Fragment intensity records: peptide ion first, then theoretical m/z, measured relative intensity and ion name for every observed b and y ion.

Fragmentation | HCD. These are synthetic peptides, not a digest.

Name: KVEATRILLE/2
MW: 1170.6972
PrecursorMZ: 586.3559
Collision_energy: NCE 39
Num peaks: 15
148.060 19 y1
228.171 9 b2
261.145 10 y2
343.203 9 b6²⁺
399.745 6 b7²⁺
456.287 6 b8²⁺
512.829 3 b9²⁺
643.414 4 y5
685.399 4 b6
744.461 11 y6
798.483 6 b7
815.499 40 y7
911.567 6 b8
944.541 100 y8
1043.609 54 y9

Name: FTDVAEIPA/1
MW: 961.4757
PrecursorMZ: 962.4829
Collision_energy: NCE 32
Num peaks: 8
187.108 56 y2
249.123 25 b2
300.192 11 y3
364.150 100 b3
463.219 39 b4
534.256 61 b5
663.298 76 b6
776.383 13 b7

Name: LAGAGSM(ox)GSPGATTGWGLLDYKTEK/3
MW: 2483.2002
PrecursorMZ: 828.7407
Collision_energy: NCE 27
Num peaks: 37
147.113 13 y1
185.128 50 b2
242.150 63 b3
313.187 23 b4
370.208 7 b5
377.203 27 y3
448.740 7 y7²⁺
457.241 7 b6
505.298 10 y4
533.793 10 y9²⁺
604.276 7 b7
626.832 17 y10²⁺
655.343 13 y11²⁺
668.361 33 y5
705.867 17 y12²⁺
748.329 20 b9
756.391 7 y13²⁺
783.388 43 y6
791.909 7 y14²⁺
820.420 13 y15²⁺
868.946 100 y16²⁺
896.472 50 y7
912.462 17 y17²⁺
940.973 40 y18²⁺
973.441 7 b12
1009.556 17 y8
1014.491 17 y19²⁺
1058.007 20 y20²⁺
1066.578 73 y9
1086.518 33 y21²⁺
1122.036 7 y22²⁺
1150.547 20 y23²⁺
1232.558 17 b15
1252.657 17 y10
1309.679 27 y11
1410.726 10 y12
1511.774 7 y13

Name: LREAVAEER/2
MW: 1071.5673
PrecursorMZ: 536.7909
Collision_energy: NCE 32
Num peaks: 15
175.119 40 y1
270.192 9 b2
304.162 100 y2
399.235 5 b3
433.204 3 y3
470.272 3 b4
480.249 6 y8²⁺
504.241 12 y4
569.341 12 b5
603.310 9 y5
640.378 17 b6
674.347 16 y6
769.420 81 b7
803.389 38 y7
898.463 28 b8

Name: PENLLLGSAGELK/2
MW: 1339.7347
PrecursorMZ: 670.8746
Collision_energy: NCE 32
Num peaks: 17
147.113 16 y1
227.103 50 b2
260.197 19 y2
341.146 77 b3
446.261 14 y4
454.230 52 b4
517.298 10 y5
567.314 27 b5
604.330 15 y6
661.352 96 y7
680.398 9 b6
774.436 100 y8
887.520 76 y9
1000.604 19 y10
1081.552 2 b11
1114.647 46 y11
1243.689 19 y12

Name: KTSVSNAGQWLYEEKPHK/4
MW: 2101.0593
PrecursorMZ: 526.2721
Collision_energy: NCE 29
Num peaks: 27
147.113 18 y1
230.150 5 b2
309.166 5 b6²⁺
344.685 23 b7²⁺
373.196 9 b8²⁺
381.224 23 y3
410.549 5 y9³⁺
416.250 27 b4
437.225 5 b9²⁺
453.235 5 y10³⁺
465.738 27 y7²⁺
503.282 18 b5
509.319 5 y4
615.319 100 y9²⁺
617.325 64 b6
638.362 14 y5
679.349 27 y10²⁺
688.362 14 b7
707.859 91 y11²⁺
732.859 14 b13²⁺
743.378 27 y12²⁺
745.384 18 b8
767.405 18 y6
800.399 14 y13²⁺
873.442 9 b9
930.468 41 y7
1043.552 14 y8

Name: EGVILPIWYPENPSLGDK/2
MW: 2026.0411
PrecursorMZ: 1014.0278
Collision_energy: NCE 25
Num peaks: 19
286.140 16 b3
319.161 3 y3
399.224 30 b4
512.308 24 b5
609.361 5 b6
616.330 3 y6
722.445 3 b7
730.373 3 y7
758.378 29 y13²⁺
814.920 16 y14²⁺
871.462 2 y15²⁺
908.524 3 b8
956.468 35 y9
1071.587 6 b9
1119.532 20 y10
1305.611 20 y11
1418.695 2 y12
1515.748 100 y13
1628.832 10 y14

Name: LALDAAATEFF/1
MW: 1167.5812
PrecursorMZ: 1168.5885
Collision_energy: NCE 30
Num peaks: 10
166.086 19 y1
185.128 59 b2
298.213 22 b3
313.155 59 y2
413.239 94 b4
484.277 78 b5
555.314 100 b6
626.351 69 b7
727.398 38 b8
856.441 22 b9